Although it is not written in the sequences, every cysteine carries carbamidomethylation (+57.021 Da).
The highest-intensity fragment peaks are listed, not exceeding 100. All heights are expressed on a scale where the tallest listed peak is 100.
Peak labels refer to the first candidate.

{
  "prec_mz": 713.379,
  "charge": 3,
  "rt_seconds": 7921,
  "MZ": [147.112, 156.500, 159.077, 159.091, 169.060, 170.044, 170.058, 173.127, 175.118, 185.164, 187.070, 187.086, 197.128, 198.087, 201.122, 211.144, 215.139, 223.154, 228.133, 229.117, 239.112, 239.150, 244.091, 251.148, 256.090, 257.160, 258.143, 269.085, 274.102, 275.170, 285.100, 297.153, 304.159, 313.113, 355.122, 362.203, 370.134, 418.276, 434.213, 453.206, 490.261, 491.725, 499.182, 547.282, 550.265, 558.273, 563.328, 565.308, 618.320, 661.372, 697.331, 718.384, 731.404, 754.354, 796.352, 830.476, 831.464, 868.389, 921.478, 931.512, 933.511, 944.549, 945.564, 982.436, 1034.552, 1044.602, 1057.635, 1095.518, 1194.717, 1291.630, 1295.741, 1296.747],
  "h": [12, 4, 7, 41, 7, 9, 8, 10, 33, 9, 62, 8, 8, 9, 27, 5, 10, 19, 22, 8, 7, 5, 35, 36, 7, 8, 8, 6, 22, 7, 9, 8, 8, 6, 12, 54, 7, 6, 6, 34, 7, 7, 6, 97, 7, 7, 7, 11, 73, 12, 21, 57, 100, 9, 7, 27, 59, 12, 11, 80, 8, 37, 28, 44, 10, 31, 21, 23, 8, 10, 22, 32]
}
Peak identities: 831.464 = y7, 718.384 = y6, 362.203 = y3, 159.091 = immonium W, 944.549 = y8, 244.091 = int GEG, 1296.747 = y11 iso1, 274.102 = b3, 1295.741 = y11, 1057.635 = y9, 661.372 = y5, 147.112 = y1, 258.143 = y2-NH3, 257.160 = y2-H2O, 256.090 = b3-H2O, 370.134 = b5-H2O, 275.170 = y2, 499.182 = b6-H2O, 313.113 = b4-H2O
Call: SGEGGEINVTHLLLGIWSQK
Match probability: 99%
Elemental formula: C95H152N26O30; Calculated monoisotopic mass: 2137.1168 Da; Matched intensity: 30%; Bonds covered: 10 of 19; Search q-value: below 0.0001; Residues the ladder does not order: S1-E3, G4-V9, T10-H11, I16-W17
Further peaks fit a co-eluting peptide: HLSDPFGNNLLTVIAGSVER [z=3] - 175.118 = y1, 251.148 = b2, 304.159 = y2, 453.206 = b4, 490.261 = y4, 547.282 = y5, 618.320 = y6, 697.331 = b6, 731.404 = y7, 754.354 = b7, 868.389 = b8, 931.512 = y9, 982.436 = b9, 1044.602 = y10, 1095.518 = b10

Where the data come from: organism=Glycine max. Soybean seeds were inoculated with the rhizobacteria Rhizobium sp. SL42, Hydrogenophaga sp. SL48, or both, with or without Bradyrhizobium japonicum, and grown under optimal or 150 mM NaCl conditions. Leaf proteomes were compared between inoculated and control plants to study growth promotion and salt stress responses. Recorded for this sample: material: leaf; setting: growth chamber, vermiculite; time: 28 days after planting. The digesting enzyme was trypsin. Spectra from Q Exactive HF.